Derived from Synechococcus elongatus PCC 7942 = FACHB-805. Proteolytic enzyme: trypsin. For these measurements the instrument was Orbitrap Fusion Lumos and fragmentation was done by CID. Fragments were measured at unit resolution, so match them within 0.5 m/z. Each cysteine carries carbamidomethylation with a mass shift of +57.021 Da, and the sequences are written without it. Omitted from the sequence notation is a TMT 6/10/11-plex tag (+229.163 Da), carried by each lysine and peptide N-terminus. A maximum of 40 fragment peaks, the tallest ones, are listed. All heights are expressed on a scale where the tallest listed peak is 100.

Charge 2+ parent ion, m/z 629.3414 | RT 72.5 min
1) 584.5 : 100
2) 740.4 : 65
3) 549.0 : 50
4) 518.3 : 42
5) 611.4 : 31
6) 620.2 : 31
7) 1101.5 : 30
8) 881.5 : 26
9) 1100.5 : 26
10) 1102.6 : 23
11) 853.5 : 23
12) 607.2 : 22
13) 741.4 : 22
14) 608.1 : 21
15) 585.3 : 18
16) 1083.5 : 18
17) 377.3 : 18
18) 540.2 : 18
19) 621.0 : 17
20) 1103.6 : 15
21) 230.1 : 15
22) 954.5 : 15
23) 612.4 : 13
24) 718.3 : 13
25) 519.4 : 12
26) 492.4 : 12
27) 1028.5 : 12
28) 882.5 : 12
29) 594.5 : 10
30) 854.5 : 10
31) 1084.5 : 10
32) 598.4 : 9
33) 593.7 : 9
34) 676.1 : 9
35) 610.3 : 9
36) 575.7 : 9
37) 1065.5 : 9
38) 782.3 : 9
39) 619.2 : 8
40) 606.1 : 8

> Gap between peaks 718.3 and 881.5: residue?
The spacing comes out at 163.2. That corresponds to tyrosine (Y), residue mass 163.1.

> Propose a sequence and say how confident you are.
FYAELTER
Confidence: 90%

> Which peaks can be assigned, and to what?
377.3: b1
518.3: y4
519.4: y4 M+1
540.2: b2
611.4: b3
612.4: b3 M+1
620.2: parent-H2O++
718.3: y6
740.4: b4
741.4: b4 M+1
853.5: b5
854.5: b5 M+1
881.5: y7
882.5: y7 M+1
954.5: b6
1065.5: b7-H2O
1083.5: b7
1084.5: b7 M+1

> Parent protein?
Protein nucleotidyltransferase YdiU (ydiU, Q8KPU0), residues 228 to 235 (not unique: other genes encoding it, 1).

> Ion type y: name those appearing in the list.
y4, y6 and y7.

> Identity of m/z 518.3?
m/z 518.3 represents y4, namely the last 4 residues (LTER), charge 1+.

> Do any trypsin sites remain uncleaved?
No site was missed.